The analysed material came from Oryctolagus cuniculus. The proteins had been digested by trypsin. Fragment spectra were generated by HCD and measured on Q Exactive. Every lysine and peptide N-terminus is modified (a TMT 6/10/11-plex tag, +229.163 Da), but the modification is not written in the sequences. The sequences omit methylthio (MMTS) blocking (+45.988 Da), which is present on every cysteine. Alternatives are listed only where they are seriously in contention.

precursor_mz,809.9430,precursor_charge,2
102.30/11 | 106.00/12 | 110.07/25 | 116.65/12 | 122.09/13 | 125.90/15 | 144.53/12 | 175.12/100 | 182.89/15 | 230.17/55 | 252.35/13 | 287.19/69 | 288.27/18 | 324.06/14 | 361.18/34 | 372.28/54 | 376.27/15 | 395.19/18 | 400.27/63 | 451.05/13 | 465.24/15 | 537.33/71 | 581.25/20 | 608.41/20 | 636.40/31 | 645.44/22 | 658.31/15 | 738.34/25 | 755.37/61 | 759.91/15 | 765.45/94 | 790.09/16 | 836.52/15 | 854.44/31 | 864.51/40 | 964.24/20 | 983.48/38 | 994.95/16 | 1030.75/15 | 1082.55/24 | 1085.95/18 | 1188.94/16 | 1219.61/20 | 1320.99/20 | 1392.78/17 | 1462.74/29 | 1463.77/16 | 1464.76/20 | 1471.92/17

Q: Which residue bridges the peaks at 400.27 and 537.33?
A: A difference of 137.06 is observed; it matches histidine (H), residue mass 137.06.

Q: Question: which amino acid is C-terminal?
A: Arginine (R).

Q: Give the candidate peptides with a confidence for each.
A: GIHVEVPPAEADR, confident

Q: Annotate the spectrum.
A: 110.07 [imm(H)], 175.12 [y1], 230.17 [whole tag], 287.19 [b1], 361.18 [y3], 372.28 [a2], 395.19 [int(PPAE)], 400.27 [b2], 465.24 [int(HVEV)], 537.33 [b3], 581.25 [int(PPAEAD)], 608.41 [a4], 636.40 [b4], 658.31 [y6], 738.34 [y7-NH3], 755.37 [y7], 765.45 [b5], 836.52 [a6], 854.44 [y8], 864.51 [b6], 983.48 [y9], 1082.55 [y10], 1219.61 [y11]

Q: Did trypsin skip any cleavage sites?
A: Zero missed sites.

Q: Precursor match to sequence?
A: The calculated m/z equals 809.9412; accordingly, the error equals +2.3 ppm.

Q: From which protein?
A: Electron transfer flavoprotein subunit beta (ETFB, G1TH33), residues 75 to 87.